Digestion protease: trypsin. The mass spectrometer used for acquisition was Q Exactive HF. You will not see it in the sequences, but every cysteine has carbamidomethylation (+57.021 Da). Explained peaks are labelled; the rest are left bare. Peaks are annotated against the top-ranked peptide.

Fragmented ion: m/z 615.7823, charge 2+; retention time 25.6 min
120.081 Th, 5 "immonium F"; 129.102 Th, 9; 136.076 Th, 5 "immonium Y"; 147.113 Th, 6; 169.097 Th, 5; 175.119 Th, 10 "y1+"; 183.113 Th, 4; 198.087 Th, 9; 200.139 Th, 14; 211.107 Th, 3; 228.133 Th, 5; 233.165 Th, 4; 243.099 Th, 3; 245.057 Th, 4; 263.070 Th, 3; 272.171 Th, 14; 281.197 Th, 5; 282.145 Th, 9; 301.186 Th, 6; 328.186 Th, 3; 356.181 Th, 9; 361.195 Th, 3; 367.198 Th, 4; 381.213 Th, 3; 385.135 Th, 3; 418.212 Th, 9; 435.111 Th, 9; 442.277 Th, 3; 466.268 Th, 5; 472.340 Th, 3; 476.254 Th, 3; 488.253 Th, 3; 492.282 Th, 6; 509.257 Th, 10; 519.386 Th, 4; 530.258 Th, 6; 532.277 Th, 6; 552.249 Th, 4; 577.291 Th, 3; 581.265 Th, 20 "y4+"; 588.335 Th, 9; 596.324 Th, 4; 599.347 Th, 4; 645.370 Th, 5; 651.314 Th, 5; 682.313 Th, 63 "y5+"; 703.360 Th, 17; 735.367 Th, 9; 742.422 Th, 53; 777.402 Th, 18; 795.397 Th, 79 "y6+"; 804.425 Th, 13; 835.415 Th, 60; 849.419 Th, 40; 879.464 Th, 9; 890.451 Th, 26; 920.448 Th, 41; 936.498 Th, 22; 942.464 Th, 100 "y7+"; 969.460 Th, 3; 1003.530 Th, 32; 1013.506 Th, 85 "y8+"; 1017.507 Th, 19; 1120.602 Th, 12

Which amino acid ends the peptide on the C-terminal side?
R, arginine.

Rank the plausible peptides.
* GCAFLTYENR | confident, 99%

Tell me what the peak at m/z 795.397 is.
mz=795.397; ion=y6+; description=the last 6 residues (LTYENR), charge 1+

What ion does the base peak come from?
Assignment for m/z 942.464: y7+, i.e. the last 7 residues (FLTYENR), charge 1+.

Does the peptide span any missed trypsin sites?
No missed sites.